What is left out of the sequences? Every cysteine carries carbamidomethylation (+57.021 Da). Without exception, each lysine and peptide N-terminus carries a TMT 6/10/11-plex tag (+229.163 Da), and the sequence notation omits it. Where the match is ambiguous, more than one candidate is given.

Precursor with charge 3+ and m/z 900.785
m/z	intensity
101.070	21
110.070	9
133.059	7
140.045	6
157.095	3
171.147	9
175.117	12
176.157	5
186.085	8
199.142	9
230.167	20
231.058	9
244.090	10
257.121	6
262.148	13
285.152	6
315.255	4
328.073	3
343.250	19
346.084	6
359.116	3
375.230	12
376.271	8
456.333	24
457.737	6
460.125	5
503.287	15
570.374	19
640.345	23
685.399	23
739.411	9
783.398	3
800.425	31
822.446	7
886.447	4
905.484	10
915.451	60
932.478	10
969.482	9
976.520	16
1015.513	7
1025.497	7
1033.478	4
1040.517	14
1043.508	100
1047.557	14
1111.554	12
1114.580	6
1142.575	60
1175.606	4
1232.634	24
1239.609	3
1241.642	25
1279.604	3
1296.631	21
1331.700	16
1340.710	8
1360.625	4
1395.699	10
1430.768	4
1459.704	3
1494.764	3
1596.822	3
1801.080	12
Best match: LLNDDDQVVVGQAAM[+15.9949]M[+15.9949]VHQLSR
Confidence: 99%
Formula: C110[13C]4H191N32[15N]O38S2 | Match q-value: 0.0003 | Source protein: Armadillo segment polarity protein (NEMVEDRAFT_v1g121854, A7SKL8) | Location: 145-166 | Observed mass: 2699.333 Da | Order not shown by the fragments: G11-A13
Peak identities:
101.07  immonium Q
110.07  immonium H
157.10  int(VG)
171.15  int(VV-CO)
175.12  y1
186.09  int(GQ)
199.14  int(VV)
230.17  tag ion
231.06  int(DD)
244.09  int(DQ)
257.12  int(GQA)
262.15  y2
285.15  int(VGQ)
315.26  a1
343.25  b1
346.08  int(DDD)
359.12  int(DDQ)
375.23  y3
456.33  b2
460.13  int(NDDD)
503.29  y4
570.37  b3
640.35  y5
685.40  b4
739.41  y6
783.40  b5-NH3
800.43  b5
822.45  y7-CH4SO
886.45  y7
915.45  b6
969.48  y8-CH4SO
1015.51  a7
1025.50  b7-H2O
1033.48  y8
1040.52  y9-CH4SO
1043.51  b7
1111.55  y10-CH4SO
1114.58  a8
1142.58  b8
1239.61  y11-CH4SO
1241.64  b9
1296.63  y12-CH4SO
1340.71  b10
1360.63  y12
1395.70  y13-CH4SO
1459.70  y13
1494.76  y14-CH4SO
1596.82  b13

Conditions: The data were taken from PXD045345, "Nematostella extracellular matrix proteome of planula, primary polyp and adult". Material from Nematostella vectensis was analysed. Conditions of this sample: material: decellularized mesoglea (extracellular matrix). The digesting enzyme was trypsin. Mass spectrometer: Q Exactive.